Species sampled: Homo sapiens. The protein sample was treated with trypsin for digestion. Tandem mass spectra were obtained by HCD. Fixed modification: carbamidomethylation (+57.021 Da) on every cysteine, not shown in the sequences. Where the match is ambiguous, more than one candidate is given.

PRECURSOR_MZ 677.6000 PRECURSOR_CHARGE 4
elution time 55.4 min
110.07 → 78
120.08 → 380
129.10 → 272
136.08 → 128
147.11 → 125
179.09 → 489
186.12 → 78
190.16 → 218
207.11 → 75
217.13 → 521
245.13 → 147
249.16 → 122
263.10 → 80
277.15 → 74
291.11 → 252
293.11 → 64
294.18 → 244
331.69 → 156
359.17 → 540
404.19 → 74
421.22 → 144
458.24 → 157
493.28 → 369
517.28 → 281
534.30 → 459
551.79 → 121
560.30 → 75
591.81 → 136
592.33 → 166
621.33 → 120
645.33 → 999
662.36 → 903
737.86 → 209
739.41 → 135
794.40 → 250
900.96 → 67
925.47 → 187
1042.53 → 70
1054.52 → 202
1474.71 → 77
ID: [Acetyl]-HELLQPFNVLYEKEGEFVAQFK
Conf.: 90%
Modifications: acetylation on the N-terminus
Molecular formula: C128H187N29O36
Calculated monoisotopic mass: 2706.3694 Da
Precursor error: +0.6 ppm
Organism: Homo sapiens
Stretches of unproven order: H1-F7, N8-V9, Y11-E12, G15-E16, F17-V18, A19-Q20
Peak identities:
110.07 → H immonium
120.08 → F immonium
129.10 → y1-H2O
136.08 → Y immonium
147.11 → y1
217.13 → internal PF-CO
245.13 → internal PF
277.15 → y2-NH3
291.11 → b2-H2O
293.11 → internal YE
294.18 → y2
359.17 → internal PFN
404.19 → b3-H2O
458.24 → internal PFNV
493.28 → y4
517.28 → b4-H2O
551.79 → b9-H2O++
591.81 → y10++
645.33 → b5-H2O
737.86 → y12++
739.41 → y6
794.40 → y13++
900.96 → y15++
925.47 → y8
1054.52 → y9
1474.71 → y12